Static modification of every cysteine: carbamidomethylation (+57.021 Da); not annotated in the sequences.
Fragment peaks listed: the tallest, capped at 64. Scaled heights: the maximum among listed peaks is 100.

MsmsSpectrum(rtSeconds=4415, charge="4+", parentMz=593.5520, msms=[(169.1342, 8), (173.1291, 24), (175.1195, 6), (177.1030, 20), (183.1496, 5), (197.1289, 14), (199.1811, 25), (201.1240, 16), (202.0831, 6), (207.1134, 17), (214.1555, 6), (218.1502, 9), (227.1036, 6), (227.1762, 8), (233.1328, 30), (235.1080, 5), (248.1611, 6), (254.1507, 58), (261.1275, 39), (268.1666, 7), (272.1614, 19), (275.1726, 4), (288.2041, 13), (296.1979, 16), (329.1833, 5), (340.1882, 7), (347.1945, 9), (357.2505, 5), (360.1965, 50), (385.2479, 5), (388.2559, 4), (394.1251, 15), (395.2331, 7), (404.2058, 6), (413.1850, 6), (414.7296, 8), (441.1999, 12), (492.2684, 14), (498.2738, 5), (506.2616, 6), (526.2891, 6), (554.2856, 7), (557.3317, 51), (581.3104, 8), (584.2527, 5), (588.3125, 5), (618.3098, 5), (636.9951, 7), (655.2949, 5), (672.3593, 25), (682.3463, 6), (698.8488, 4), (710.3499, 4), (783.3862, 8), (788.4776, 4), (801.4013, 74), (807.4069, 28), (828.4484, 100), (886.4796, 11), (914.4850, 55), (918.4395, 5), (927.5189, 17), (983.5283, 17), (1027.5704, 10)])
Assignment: AYIDPVKAEQEKELGNEYFK
Confidence: weak, 60%
Observed mass: 2370.179 Da
Interpreted peaks: y16³⁺ 636.9951 | b2 235.1080 | a2 207.1134
Likely also present: ASLIEDPIEAK (2+, m/z 593.32): y2 218.1502 | b3 272.1614 | y3 347.1945 | y5 557.3317 | y6 672.3593 | y7 801.4013 | y8 914.4850 | y9 1027.5704

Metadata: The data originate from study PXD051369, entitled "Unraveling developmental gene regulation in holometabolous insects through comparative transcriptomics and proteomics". The analysed material came from Bombyx mori. The sample: material: whole animal; time: pupa, day 3 post-pupation; stage: pupa. Proteolysis was carried out with trypsin. Peptides were fragmented with HCD and the spectra were recorded on Orbitrap Exploris 480.